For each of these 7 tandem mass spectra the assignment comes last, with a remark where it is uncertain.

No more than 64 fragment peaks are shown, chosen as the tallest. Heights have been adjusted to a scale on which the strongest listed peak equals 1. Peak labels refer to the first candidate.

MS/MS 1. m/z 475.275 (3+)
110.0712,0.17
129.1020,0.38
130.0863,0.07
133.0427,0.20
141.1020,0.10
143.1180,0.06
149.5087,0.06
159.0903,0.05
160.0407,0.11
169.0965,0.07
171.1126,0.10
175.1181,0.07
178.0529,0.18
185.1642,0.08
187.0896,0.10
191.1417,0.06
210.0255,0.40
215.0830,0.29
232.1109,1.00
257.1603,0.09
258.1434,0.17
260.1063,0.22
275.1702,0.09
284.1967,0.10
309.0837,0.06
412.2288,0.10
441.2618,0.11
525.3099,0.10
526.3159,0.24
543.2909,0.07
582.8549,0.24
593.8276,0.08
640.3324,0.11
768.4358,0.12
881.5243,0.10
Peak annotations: 110.0712 imm H, 129.1020 y1-18, 130.0863 y1-17, 133.0427 a1, 143.1180 LG-28 internal, 171.1126 LG internal, 232.1109 a2, 257.1603 y2-18, 258.1434 y2-17, 260.1063 b2, 275.1702 y2, 284.1967 LGL internal, 412.2288 y3, 441.2618 y7^2, 525.3099 y4, 526.3159 y9^2, 543.2909 b5, 582.8549 y10^2, 640.3324 y5, 768.4358 y6, 881.5243 y7
Likeliest peptide: C(cam)VLGLLKDLHQK
Probability correct: 0.99
Theoretical neutral mass: 1422.8017 Da | Order not shown by the fragments: C1-V2, G4-L5, Q11-K12

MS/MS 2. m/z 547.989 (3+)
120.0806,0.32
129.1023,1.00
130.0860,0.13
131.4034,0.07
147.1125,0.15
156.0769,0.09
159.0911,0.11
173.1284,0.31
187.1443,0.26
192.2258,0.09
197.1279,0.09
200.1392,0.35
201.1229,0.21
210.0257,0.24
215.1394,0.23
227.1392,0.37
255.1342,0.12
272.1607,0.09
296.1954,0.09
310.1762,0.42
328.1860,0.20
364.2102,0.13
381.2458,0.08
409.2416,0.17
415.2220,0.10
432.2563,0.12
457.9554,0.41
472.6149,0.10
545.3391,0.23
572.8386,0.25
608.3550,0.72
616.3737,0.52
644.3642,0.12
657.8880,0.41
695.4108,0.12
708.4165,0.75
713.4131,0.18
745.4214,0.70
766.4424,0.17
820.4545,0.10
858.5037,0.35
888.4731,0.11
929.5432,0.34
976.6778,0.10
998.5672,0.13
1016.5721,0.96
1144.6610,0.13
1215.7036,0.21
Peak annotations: 129.1023 y1-18, 130.0860 y1-17, 147.1125 y1, 173.1284 TV-28 internal, 187.1443 LT-28 internal, 197.1279 LT-18 internal, 200.1392 AK internal, 201.1229 TV internal, 215.1394 LT internal, 227.1392 b2, 272.1607 TVA internal, 310.1762 b3-18, 328.1860 b3, 364.2102 y6-18^2, 409.2416 b4-18, 432.2563 y3, 472.6149 y13^3, 545.3391 y4, 572.8386 y10^2, 608.3550 y11^2, 616.3737 y5, 657.8880 y12^2, 695.4108 b7-18, 708.4165 y13^2, 713.4131 b7, 745.4214 y6, 766.4424 b8-18, 858.5037 y7, 929.5432 y8, 998.5672 y9-18, 1016.5721 y9, 1144.6610 y10, 1215.7036 y11
Likeliest peptide: (ac)-ALTVAKSALEAIREK
Probability correct: 0.99
Theoretical neutral mass: 1640.9461 Da | Order not shown by the fragments: A1-L2, R13-E14

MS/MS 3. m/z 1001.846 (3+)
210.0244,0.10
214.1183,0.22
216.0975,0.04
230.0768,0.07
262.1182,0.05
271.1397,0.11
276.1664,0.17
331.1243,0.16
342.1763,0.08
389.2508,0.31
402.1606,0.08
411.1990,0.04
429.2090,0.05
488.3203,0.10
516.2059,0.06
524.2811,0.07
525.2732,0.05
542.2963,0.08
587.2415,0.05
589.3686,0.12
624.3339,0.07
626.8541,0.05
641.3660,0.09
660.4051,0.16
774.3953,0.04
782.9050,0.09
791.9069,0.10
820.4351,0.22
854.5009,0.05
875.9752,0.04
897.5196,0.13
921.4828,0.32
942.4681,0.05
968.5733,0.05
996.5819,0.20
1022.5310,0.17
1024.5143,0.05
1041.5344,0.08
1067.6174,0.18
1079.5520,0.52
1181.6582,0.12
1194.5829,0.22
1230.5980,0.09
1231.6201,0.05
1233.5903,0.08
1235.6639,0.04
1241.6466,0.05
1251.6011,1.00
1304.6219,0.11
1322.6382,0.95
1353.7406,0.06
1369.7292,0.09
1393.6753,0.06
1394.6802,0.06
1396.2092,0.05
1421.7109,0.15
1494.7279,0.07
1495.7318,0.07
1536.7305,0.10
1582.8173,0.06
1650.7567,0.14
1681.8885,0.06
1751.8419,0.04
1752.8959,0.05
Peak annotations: 214.1183 b2, 216.0975 TN internal, 230.0768 ND internal, 271.1397 b3, 276.1664 y2, 331.1243 TND internal, 342.1763 b4, 389.2508 y3, 402.1606 ATND internal, 411.1990 b5-18, 429.2090 b5, 488.3203 y4, 524.2811 b6-18, 525.2732 b6-17, 542.2963 b6, 589.3686 y5, 624.3339 b7-17, 626.8541 b13^2, 641.3660 b7, 660.4051 y6, 782.9050 b16-18^2, 791.9069 b16^2, 820.4351 y7, 897.5196 b9, 921.4828 y8, 996.5819 b10, 1022.5310 y9, 1067.6174 b11, 1079.5520 y10, 1181.6582 b12, 1194.5829 y11, 1231.6201 y24^2, 1233.5903 y12-18, 1235.6639 b13-17, 1251.6011 y12, 1304.6219 y13-18, 1322.6382 y13, 1353.7406 b14, 1421.7109 y14, 1536.7305 y15, 1582.8173 b16, 1650.7567 y16, 1681.8885 b17, 1751.8419 y17
Likeliest peptide: NVGASLVKQVANATNDVAGDGTTC(cam)ATVLTR
Probability correct: 0.99
Theoretical neutral mass: 3002.5091 Da | Order not shown by the fragments: N1-V2, K8-Q9, T29-R30

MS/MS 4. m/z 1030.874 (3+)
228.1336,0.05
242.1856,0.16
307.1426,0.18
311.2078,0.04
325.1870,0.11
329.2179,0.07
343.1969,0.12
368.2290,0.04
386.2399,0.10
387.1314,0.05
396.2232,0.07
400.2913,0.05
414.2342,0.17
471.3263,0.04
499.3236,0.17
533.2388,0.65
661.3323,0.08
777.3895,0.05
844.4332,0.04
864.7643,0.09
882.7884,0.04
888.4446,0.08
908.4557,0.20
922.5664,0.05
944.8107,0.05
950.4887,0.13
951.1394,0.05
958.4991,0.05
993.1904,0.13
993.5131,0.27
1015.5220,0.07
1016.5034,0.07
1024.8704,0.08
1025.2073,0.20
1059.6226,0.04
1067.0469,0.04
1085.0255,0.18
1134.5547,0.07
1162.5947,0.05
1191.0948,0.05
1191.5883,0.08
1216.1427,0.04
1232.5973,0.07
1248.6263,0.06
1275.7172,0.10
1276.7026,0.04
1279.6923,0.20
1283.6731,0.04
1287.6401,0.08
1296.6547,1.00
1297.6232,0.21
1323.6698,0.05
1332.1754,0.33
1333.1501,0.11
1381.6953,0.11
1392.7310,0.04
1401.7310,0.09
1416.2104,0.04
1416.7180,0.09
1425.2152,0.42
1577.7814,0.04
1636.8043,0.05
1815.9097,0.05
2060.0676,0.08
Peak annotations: 228.1336 NL internal, 242.1856 b2, 307.1426 y2, 311.2078 b3-18, 325.1870 PNL internal, 329.2179 b3, 386.2399 KSVA internal, 387.1314 PEC(cam) internal, 396.2232 APNL internal, 471.3263 a5, 499.3236 b5, 533.2388 y4, 661.3323 y5, 844.4332 y7-17, 908.4557 y16^2, 922.5664 b9, 950.4887 y26^3, 958.4991 y8, 993.1904 y27^3, 993.5131 y27^3 isotope, 1015.5220 y9, 1016.5034 y18^2, 1024.8704 precursor-18^3, 1025.2073 precursor-17^3, 1059.6226 b10, 1067.0469 b20^2, 1085.0255 y19^2, 1134.5547 y20^2, 1162.5947 y10, 1191.0948 y21^2, 1191.5883 y21^2 isotope, 1275.7172 b12, 1276.7026 b12 isotope, 1279.6923 b24^2, 1287.6401 y12-17, 1296.6547 y23^2, 1323.6698 y24-17^2, 1332.1754 y24^2, 1381.6953 y25^2, 1392.7310 b26^2, 1401.7310 y13, 1416.2104 y26-18^2, 1416.7180 y26-17^2, 1425.2152 y26^2, 1815.9097 y16
Likeliest peptide: IKSVAPNLVHTDEREPAAFGPSLKPEC(cam)K
Probability correct: 0.99
Theoretical neutral mass: 3089.5968 Da | Order not shown by the fragments: P6-N7, T11-D12, E13-E15, P16-A18, P21-L23, P25-E26, C27-K28

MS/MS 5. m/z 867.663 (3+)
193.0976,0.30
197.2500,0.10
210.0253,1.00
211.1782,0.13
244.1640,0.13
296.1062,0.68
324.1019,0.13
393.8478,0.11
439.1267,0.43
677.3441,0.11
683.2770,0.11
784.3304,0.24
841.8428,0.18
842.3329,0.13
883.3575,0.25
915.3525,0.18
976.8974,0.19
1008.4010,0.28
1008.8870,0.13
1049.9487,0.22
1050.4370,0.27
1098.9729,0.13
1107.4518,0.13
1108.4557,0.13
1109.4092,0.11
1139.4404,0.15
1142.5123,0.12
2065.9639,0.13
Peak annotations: no ion series assigned
Likeliest peptide: no confident match

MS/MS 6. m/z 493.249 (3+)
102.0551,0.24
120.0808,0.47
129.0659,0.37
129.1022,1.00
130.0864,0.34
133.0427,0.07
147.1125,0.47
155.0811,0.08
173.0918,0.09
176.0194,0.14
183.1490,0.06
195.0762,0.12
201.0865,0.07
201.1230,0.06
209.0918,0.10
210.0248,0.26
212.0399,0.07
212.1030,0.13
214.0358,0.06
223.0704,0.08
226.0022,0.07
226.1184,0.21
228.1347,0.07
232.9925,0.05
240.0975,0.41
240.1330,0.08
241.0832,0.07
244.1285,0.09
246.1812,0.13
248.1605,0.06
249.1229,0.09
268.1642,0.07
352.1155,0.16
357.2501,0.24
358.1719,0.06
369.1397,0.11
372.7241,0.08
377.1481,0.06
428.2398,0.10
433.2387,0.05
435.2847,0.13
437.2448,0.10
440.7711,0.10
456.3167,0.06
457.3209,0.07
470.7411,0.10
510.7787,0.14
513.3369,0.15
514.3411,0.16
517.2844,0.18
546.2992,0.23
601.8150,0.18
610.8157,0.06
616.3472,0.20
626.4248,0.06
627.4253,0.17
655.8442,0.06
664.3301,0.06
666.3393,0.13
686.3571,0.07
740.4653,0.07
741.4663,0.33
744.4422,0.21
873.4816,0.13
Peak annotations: 102.0551 a1, 120.0808 imm F, 129.1022 y1-18, 130.0864 y1-17, 133.0427 imm C(cam), 147.1125 y1, 173.0918 EA-28 internal, 201.0865 EA internal, 240.0975 b2-18, 241.0832 b2-17, 357.2501 y3, 369.1397 b3-18, 372.7241 y6^2, 428.2398 y7-18^2, 437.2448 y7^2, 510.7787 y8^2, 517.2844 y4, 546.2992 y9^2, 601.8150 y10-18^2, 610.8157 y10^2, 616.3472 y5, 744.4422 y6, 873.4816 y7
Likeliest peptide: EQEAFEKVC(cam)PLK
Probability correct: 0.99
Theoretical neutral mass: 1476.7283 Da | Order not shown by the fragments: E1-Q2, P10-L11

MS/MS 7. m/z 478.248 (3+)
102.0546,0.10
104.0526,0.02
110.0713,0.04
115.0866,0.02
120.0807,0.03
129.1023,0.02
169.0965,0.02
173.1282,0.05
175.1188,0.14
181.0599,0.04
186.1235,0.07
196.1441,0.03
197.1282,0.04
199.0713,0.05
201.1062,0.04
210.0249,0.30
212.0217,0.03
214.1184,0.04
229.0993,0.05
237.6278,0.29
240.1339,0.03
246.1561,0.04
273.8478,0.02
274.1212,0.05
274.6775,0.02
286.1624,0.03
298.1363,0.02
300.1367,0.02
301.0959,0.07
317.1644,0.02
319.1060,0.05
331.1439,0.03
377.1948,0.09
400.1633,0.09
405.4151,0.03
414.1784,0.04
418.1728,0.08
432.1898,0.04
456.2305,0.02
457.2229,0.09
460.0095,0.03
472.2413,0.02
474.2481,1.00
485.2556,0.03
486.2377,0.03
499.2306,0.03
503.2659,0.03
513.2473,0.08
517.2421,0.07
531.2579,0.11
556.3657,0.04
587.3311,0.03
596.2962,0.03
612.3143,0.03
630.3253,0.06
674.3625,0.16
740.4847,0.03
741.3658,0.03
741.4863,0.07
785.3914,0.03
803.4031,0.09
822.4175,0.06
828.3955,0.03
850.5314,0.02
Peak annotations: 102.0546 imm E, 104.0526 imm M, 175.1188 y1, 201.1062 PM-28 internal, 229.0993 PM internal, 237.6278 y4^2, 246.1561 y2, 274.1212 b2, 300.1367 PMA internal, 301.0959 C(cam)GT-18 internal, 319.1060 C(cam)GT internal, 331.1439 b3, 377.1948 y3, 414.1784 b4-18, 418.1728 C(cam)GTV internal, 432.1898 b4, 456.2305 y4-18, 457.2229 y4-17, 472.2413 precursor-18^3, 474.2481 y4, 503.2659 a5, 513.2473 b5-18, 531.2579 b5, 587.3311 y5, 612.3143 b6-18, 630.3253 b6, 674.3625 y6, 785.3914 y7-18, 803.4031 y7, 828.3955 b8-18
Likeliest peptide: IC(cam)GTVVESLPMAR
Probability correct: 0.99
Theoretical neutral mass: 1431.7214 Da | Order not shown by the fragments: I1-C2

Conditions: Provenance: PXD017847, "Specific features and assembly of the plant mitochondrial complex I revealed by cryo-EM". The sample is from Brassica oleracea var. botrytis. Source instrument: Q Exactive.